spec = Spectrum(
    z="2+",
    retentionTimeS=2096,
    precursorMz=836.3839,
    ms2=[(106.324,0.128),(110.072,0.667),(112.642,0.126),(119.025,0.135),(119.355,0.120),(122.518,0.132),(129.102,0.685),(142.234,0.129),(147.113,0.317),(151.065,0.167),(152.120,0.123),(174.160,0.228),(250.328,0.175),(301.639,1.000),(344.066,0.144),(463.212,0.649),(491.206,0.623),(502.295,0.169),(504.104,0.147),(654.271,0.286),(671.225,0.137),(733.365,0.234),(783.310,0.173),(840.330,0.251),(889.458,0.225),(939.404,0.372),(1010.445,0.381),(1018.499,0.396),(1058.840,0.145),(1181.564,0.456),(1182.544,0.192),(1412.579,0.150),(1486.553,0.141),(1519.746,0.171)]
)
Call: C[+39.9949]PLHYEGVAC[+57.0215]QNIK, likely
Measured neutral mass: 1670.753 Da
Fragment ions: 129.102 [y1-18], 110.072 [imm H], 463.212 [a4], 491.206 [b4], 1181.564 [y10], 1018.499 [y9], 1010.445 [b9], 939.404 [b8], 147.113 [y1], 654.271 [b5], 840.330 [b7], 733.365 [y6], 889.458 [y8], 783.310 [b6], 502.295 [y4], 1412.579 [b12]

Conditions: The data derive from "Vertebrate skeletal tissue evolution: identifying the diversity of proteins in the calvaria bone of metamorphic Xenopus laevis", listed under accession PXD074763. Material from Xenopus laevis was analysed. Experimental condition: material: calvaria bone (frontoparietal); time: stage NF60 (metamorphic tadpole). The digestion used trypsin. Data were collected with HCD fragmentation on Q Exactive HF-X.